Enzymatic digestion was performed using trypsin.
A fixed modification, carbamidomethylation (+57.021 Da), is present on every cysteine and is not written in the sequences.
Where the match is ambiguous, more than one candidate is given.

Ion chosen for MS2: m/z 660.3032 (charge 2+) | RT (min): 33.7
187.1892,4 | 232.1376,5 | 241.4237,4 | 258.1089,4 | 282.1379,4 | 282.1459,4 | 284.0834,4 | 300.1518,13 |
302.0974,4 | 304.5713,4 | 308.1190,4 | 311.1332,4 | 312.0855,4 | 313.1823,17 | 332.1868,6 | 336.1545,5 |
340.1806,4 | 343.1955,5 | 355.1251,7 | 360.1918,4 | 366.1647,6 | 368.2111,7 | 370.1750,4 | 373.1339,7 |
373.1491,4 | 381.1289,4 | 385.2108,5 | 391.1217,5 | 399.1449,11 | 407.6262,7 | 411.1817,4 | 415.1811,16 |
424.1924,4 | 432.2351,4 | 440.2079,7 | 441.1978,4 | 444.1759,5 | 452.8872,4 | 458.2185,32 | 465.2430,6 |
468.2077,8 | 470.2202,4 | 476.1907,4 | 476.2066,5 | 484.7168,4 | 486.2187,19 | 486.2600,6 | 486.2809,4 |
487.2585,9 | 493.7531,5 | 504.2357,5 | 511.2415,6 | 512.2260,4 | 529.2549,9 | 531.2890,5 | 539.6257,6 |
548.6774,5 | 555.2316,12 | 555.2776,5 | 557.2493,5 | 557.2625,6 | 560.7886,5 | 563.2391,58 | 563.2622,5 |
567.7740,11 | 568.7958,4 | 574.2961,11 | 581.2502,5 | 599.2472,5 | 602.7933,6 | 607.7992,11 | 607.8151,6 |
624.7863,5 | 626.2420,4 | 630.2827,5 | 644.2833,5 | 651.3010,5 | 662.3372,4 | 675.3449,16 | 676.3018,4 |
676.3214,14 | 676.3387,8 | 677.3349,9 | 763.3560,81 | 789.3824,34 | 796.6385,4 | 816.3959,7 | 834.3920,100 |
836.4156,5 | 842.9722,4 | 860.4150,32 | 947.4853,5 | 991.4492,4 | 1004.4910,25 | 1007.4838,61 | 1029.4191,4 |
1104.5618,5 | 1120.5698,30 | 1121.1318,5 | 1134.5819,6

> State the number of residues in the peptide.
Length: 13 residues.

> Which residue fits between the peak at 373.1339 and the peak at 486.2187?
The spacing of 113.0848 matches leucine or isoleucine (L/I), whose residue mass is 113.0841.

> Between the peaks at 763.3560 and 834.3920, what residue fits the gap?
Observed difference: 71.0360. Matching residue: alanine (A). Residue mass: 71.0371.

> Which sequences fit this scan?
ADEGLASLSEDGR (99%)

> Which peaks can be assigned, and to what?
232.14: y2
476.21: y4
563.24: y5
676.32: y6
763.36: y7
834.39: y8
947.49: y9
1004.49: y10
624.79: y12^2+
373.13: b4
486.22: b5
557.26: b6
644.28: b7
816.40: y8-18
465.24: y9-18^2+
493.75: y10-18^2+
355.13: b4-18
468.21: b5-18
651.30: p-18^2+
282.15: internal EGL-18
300.15: internal EGL
302.10: internal DEG
415.18: internal DEGL
Likely also present: AQIFANTVDNAR, 2+, precursor 660.34. Ions: b5 531.29, y5 574.30, y7 789.38, y8 860.42, y9 1007.48, y10 1120.57